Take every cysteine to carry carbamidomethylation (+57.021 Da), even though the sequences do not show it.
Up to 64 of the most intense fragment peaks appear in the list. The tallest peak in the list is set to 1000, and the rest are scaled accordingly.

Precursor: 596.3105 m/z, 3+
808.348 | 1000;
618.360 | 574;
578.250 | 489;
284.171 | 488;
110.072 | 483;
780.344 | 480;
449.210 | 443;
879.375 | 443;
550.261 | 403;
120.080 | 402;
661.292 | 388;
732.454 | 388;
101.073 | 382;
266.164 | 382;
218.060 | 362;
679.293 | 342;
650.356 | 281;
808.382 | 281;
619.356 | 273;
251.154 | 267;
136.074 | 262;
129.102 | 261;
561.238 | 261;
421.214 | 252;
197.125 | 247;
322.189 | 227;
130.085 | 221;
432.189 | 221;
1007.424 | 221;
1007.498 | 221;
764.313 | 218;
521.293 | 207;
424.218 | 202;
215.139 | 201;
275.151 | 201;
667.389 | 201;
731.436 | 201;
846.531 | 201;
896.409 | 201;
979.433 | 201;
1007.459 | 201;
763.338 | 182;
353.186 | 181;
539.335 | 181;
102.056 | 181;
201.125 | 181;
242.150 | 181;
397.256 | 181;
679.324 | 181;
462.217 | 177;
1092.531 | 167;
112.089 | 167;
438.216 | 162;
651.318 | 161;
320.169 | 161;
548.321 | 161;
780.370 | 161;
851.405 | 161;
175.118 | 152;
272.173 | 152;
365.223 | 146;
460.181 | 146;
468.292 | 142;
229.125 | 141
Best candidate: RYEETEAQLQAALHK 99%
Monoisotopic mass: 1785.9010 Da
Explained intensity: 47%
Bonds covered: 12 of 14
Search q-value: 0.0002
Protein's organism: Mus musculus
Measured neutral mass: 1785.910 Da
Fragment matches: immonium E (102.056), immonium H (110.072), y1-H2O+ (129.102), y1-NH3+ (130.085), immonium Y (136.074), QL internal (242.150), y2+ (284.171), b2+ (320.169), ALH internal (322.189), y3+ (397.256), a3+ (421.214), b3-NH3+ (432.189), b3+ (449.210), y4+ (468.292), y5+ (539.335), a4+ (550.261), b4-NH3+ (561.238), b4+ (578.250), y6-NH3+ (650.356), b11-H2O++ (651.318), b5-H2O+ (661.292), y6+ (667.389), b5+ (679.293), b6+ (808.348), b7+ (879.375), b8+ (1007.459)

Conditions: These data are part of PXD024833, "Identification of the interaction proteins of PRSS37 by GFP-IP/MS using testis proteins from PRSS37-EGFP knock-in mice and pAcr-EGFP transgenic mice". The sample derives from Mus musculus. Sample details: material: testis; genotype: pAcr-EGFP transgenic; extract: anti-GFP immunoprecipitation. Peptides were produced with trypsin as the protease. The experiment used TripleTOF 5600 as its mass spectrometer.